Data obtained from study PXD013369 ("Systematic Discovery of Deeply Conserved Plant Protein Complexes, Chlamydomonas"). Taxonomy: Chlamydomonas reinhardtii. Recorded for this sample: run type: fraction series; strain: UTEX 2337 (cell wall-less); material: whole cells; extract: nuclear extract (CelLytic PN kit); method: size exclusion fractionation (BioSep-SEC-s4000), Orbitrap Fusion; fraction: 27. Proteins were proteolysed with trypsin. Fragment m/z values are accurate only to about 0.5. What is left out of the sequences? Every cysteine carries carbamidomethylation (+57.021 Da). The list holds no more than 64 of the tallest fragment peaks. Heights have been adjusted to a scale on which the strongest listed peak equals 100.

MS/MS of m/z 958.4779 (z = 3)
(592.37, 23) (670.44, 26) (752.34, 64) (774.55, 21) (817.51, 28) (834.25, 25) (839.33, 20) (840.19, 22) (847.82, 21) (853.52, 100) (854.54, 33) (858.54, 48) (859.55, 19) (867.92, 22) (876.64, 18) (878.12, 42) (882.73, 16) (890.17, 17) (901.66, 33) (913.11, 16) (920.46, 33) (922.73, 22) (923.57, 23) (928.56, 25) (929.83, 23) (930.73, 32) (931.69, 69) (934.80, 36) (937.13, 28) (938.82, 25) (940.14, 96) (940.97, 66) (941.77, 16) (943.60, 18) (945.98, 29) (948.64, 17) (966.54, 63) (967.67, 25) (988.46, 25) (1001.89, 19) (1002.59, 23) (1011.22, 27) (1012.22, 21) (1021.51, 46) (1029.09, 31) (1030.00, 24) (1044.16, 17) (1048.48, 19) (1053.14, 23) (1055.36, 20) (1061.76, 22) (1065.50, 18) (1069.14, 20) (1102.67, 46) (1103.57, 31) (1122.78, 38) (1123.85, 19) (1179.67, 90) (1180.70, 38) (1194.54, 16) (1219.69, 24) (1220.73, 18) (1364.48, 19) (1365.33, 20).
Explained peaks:
592.37  y6
752.34  y7
853.52  y8
966.54  y9
1065.50  y10
1122.78  y11
1179.67  y12
840.19  y17(2+)
1029.09  y21(2+)
1102.67  y22(2+)
920.46  y27(3+)
670.44  b6
817.51  b7
876.64  b17(2+)
1011.22  b20(2+)
1061.76  b21(2+)
1219.69  b24(2+)
1364.48  b27(2+)
1048.48  b10 or y10-NH3
854.54  y8 M+1
967.67  y9 M+1
1123.85  y11 M+1
1180.70  y12 M+1
Proposed sequence: DKIEAIFGSSFNTNGLGGVLTCGVTGMK [very strong]
Mods: only the fixed ones | Monoisotopic mass: 2872.4099 Da | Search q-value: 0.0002 | Order taken from the database: K2-I6, G8-F11, N12-L16, G23-V24, T25-M27